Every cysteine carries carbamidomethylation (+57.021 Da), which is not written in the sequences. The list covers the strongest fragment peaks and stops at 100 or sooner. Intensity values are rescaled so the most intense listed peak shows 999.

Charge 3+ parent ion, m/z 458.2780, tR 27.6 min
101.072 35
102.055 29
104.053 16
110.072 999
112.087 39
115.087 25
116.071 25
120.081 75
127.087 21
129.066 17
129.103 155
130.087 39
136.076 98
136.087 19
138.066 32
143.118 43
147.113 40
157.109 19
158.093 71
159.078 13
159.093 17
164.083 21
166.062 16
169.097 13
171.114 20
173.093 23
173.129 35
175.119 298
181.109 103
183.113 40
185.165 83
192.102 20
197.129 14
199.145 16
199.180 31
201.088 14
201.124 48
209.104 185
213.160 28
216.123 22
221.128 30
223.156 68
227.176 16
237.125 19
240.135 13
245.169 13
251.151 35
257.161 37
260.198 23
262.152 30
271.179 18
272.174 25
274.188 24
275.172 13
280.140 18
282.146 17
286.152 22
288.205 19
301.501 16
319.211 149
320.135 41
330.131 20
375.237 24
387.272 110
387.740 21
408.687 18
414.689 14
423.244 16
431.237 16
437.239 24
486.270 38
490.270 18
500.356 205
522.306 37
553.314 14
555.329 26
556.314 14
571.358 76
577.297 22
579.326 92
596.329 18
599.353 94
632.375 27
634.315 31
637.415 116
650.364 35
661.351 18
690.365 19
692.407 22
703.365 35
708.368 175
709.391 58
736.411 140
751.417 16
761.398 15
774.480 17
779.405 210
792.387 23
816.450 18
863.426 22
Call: REVTLHHILVR
P(correct): 0.99
Also possible: none found
Mods: none
Chemical formula: C61H105N21O15
Monoisotopic mass: 1371.8099 Da
Precursor mass error: +1.7 ppm
Share of listed intensity explained: 54%
Backbone bonds with an ion: 8 of 10
Neutral mass: 1371.812 Da
Order not fixed by the main ion series: R1-E2, V3-T4
Fragment assignments:
175.12 y1 +R
274.19 y2 +V
387.27 y3 +L
500.36 y4 +I
637.42 y5 +H
319.21 y5++
774.48 y6 +H
387.74 y6++
286.15 b2 +RE
486.27 b4 +VT
599.35 b5 +L
736.41 b6 +H
437.24 b7++ +H
157.11 y1-H2O
158.09 y1-NH3
257.16 y2-NH3
571.36 a5
173.13 internal VT-CO
183.11 internal VT-H2O
185.17 internal LV-CO
199.18 internal IL-CO
201.12 internal VT
213.16 internal LV
223.16 internal LH-CO
227.18 internal IL
251.15 internal LH
102.06 imm(E)
110.07 imm(H)
112.09 imm(R-NH3)

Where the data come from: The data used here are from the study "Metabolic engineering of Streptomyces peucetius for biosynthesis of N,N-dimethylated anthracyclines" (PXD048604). The sample was taken from Streptomyces peucetius subsp. caesius. Digestion of the proteins employed trypsin. Which instrument and fragmentation? Q Exactive HF and HCD.